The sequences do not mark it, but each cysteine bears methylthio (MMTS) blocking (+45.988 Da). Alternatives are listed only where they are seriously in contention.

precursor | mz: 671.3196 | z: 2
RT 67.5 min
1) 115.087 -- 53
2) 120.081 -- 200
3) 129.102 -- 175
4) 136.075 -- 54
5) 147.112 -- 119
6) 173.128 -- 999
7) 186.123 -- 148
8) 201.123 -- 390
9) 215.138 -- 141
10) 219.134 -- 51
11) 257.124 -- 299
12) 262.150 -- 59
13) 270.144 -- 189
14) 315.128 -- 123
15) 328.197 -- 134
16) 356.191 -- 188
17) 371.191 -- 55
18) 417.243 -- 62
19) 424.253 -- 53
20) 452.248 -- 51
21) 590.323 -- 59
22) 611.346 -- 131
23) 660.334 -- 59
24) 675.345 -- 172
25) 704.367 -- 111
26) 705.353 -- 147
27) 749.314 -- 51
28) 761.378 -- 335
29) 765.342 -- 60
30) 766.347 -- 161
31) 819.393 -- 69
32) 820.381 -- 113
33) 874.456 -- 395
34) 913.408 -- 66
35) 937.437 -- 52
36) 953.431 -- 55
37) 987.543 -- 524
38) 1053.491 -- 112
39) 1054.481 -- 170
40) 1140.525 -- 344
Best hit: SSLTYDPVNM(ox)AK [90%]
Modifications: oxidation on M10; Chemical formula: C57H92N14O21S; Explained intensity: 20%; Source protein: Anaphase-promoting complex subunit CDC16 (CDC16, P09798); Residues the ladder does not order: S1-L3, Y5-D6, P7-A11
Peak assignments:
- 129.102: y1-H2O
- 136.075: immonium Y
- 147.112: y1
- 201.123: y2-NH3
- 270.144: b3-H2O
- 371.191: b4-H2O
- 675.345: y6
- 953.431: y8
- 1054.481: y9
Likely also present: AANVLITNEGNVK, charge 2, m/z 671.87; its peaks: b3 257.124, b4 356.191, y4 417.243, y6 660.334, y7 761.378, y9 987.543

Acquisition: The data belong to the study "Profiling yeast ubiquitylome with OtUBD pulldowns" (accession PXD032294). The sample comes from Saccharomyces cerevisiae. The study tests an affinity resin built from a high-affinity ubiquitin-binding domain (OtUBD) for enriching ubiquitylated proteins from budding yeast lysates. One experiment compares OtUBD resin with a control resin under native and denaturing lysis. A second compares OtUBD-enriched ubiquitylomes of wild-type yeast with E3 ligase deletion strains (bre1Δ, pib1Δ) by label-free quantitation. Conditions of this sample: material: whole cell lysate, affinity pulldown eluate; medium: YPD; time: mid-exponential phase. Protein cleavage by trypsin. MS instrument: Q Exactive.